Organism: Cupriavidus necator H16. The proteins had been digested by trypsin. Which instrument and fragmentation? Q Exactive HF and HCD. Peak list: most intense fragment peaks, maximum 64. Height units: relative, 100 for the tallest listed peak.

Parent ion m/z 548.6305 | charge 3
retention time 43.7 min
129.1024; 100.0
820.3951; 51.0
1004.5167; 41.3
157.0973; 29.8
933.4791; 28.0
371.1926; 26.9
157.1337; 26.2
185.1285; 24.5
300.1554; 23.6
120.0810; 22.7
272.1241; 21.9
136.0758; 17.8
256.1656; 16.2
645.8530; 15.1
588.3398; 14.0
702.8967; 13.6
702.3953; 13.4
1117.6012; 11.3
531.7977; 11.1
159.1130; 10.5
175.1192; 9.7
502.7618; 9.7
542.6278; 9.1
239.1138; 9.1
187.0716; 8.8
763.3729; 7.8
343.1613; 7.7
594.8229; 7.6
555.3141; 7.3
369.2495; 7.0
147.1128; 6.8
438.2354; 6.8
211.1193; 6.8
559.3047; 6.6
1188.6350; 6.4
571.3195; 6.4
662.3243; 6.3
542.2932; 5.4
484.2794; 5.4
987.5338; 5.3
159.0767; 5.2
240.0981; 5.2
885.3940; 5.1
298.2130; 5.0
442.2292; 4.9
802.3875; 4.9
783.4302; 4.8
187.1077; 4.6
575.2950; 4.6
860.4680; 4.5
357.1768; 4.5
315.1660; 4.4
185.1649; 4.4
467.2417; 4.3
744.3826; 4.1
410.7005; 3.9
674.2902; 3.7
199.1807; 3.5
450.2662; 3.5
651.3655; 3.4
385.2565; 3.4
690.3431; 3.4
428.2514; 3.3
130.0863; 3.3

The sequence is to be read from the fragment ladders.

Precursor (3+) at m/z 548.6305: neutral mass 1642.870 Da.

y ions, from the C-terminus, starting at water plus a proton (19.018):
y1 147.1128: +128.0950 = K
y 438.2354: +291.1226 = a gap that could be Q + Y
y 575.2950: +137.0596 = H
y 662.3243: +87.0293 = S
y 763.3729: +101.0486 = T
y 820.3951: +57.0222 = G
y 933.4791: +113.0840 = L/I
y 1004.5167: +71.0376 = A
y 1117.6012: +113.0845 = L/I
y 1188.6350: +71.0338 = A
End of the y ladder to MH+: 455.24 = an unassigned stretch

Here is the b series, read from the N-terminus and starting from a proton (1.007):
b 157.0973: +156.0900 = a gap that could be R, or G + V
b 272.1241: +115.0268 = D
b 343.1613: +71.0372 = A

Between the cleavages of b 343.1613 and y 1188.6350, by the precursor mass: 113.09 = L/I

So far the sequence reads [gap 156.0900]DALALALGTSH[gap 291.1226]K, with masses in place of the unread parts. L = Leu or Ile.

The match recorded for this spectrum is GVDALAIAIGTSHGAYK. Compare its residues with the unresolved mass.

156.0900 = GV (calculated 156.090)
291.1226 = GAY (calculated 291.122)
Total: 1642.868 Da calculated, 1642.870 Da from the precursor.

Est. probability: 99%
Matched peaks:
129.1024  a2
130.0863  y1-NH3
136.0758  immonium Y
147.1128  y1
157.0973  b2
157.1337  AL-CO internal
159.0767  GT internal
185.1285  AL internal
187.0716  DA internal
256.1656  ALA internal
272.1241  b3
298.2130  LAI internal
300.1554  DAL internal
315.1660  a4
343.1613  b4
369.2495  ALAI internal
371.1926  DALA internal
410.7005  y8^2
438.2354  y4
467.2417  y9^2
502.7618  y10^2
542.6278  p-H2O^3
559.3047  y11^2
575.2950  y5
594.8229  y12^2
651.3655  y13^2
662.3243  y6
763.3729  y7
802.3875  y8-H2O
820.3951  y8
933.4791  y9
1004.5167  y10
1117.6012  y11
1188.6350  y12